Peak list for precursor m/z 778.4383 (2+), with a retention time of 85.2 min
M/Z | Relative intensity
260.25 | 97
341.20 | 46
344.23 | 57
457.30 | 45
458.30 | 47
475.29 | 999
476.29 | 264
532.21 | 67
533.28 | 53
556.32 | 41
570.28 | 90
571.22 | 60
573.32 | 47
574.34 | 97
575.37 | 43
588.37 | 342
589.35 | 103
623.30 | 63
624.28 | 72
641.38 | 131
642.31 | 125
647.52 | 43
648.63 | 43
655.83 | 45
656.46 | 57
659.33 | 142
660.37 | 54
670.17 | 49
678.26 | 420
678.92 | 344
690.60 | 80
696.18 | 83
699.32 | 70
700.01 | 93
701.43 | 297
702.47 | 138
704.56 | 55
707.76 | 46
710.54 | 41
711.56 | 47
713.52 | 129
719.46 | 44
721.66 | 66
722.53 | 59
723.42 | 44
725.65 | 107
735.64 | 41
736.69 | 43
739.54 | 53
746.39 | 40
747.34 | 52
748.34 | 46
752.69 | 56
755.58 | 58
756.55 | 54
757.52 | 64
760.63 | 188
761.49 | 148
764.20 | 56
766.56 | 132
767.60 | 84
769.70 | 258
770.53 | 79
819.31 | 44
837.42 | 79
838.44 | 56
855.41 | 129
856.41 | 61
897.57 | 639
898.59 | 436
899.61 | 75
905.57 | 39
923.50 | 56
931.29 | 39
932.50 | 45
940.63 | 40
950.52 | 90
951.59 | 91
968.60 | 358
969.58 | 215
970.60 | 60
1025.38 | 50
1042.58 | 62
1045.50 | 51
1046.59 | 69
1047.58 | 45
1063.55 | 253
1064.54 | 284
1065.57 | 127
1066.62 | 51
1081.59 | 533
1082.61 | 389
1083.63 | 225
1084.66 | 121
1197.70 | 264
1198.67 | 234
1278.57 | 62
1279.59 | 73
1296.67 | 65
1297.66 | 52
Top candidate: ASSINDAPVLISQKL
Probability: 99%
Modifications: none
Calculated monoisotopic mass: 1554.8617 Da
Precursor mass error: +0.2 ppm
Intensity explained: 63%
Cleavages seen: 8 of 14
Protein: Complement component C9 (C9, P02748)
Protein positions: 459-473
Measured neutral mass: 1554.862 Da
Order not fixed by the main ion series: A1-I4, P8-V9, S12-Q13, K14-L15
Fragment annotation: 260.25 y2, 341.20 b4-H2O, 457.30 y4-H2O, 458.30 y4-NH3, 475.29 y4, 476.29 y4 isotope, 570.28 b6-H2O, 588.37 y5, 589.35 y5 isotope, 641.38 b7-H2O, 659.33 b7, 660.37 b7 isotope, 690.60 y13-H2O++, 701.43 y6, 702.47 y6 isotope, 769.70 p-H2O++, 837.42 b9-H2O, 855.41 b9, 856.41 b9 isotope, 897.57 y8, 898.59 y8 isotope, 950.52 b10-H2O, 951.59 y9-NH3, 968.60 y9, 969.58 y9 isotope, 1063.55 b11-H2O, 1064.54 b11-NH3, 1065.57 b11-NH3 isotope, 1081.59 b11, 1082.61 b11 isotope, 1083.63 y10, 1084.66 y10 isotope, 1197.70 y11, 1198.67 y11 isotope, 1278.57 b13-H2O, 1279.59 b13-NH3, 1296.67 b13, 1297.66 b13 isotope

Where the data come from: Source species: Homo sapiens. Sample conditions: method: Orbitrap Fusion Lumos, chymotrypsin digest, CID. Enzymatic digestion was performed using chymotrypsin. Fragmentation mode: CID. Fragment masses are of low resolution, good to about 0.5 m/z.